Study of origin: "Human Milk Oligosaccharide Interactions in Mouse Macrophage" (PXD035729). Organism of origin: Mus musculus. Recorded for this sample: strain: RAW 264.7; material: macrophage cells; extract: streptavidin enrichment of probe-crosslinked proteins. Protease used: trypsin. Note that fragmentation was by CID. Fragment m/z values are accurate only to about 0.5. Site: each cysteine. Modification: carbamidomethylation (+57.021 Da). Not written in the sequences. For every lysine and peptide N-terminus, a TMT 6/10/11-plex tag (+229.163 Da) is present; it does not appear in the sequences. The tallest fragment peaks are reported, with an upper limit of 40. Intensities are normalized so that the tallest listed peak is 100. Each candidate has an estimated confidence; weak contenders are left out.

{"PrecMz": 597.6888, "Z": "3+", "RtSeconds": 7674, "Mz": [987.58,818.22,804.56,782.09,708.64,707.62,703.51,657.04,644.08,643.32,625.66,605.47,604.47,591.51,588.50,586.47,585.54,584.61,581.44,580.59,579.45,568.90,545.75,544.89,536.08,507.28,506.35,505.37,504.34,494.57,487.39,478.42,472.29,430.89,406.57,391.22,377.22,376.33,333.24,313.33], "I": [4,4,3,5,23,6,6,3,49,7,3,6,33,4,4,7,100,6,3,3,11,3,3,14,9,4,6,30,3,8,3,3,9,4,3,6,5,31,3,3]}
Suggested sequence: DTVESLITVVEK
Probability: 0.99
Other candidates: none
Chemical formula: C74[13C]8H141N15[15N]2O26
Calculated mass: 1790.0443 Da
Error: +0.2 ppm
Explained intensity: 73%
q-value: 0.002
From protein: Cis-aconitate decarboxylase (Acod1, P54987)
Location: 434-445
Stretches of unproven order: D1-I7
Assignments:
ion	m/z
y1	376.33
y1 isotope	377.22
y2-H2O	487.39
y2	505.37
y2 isotope	506.35
b8-H2O++	536.08
b8++	544.89
b9-H2O++	585.54
y3	604.47
y3 isotope	605.47
b10++	644.08
y4	703.51
b11++	708.64
y5	804.56
b7	987.58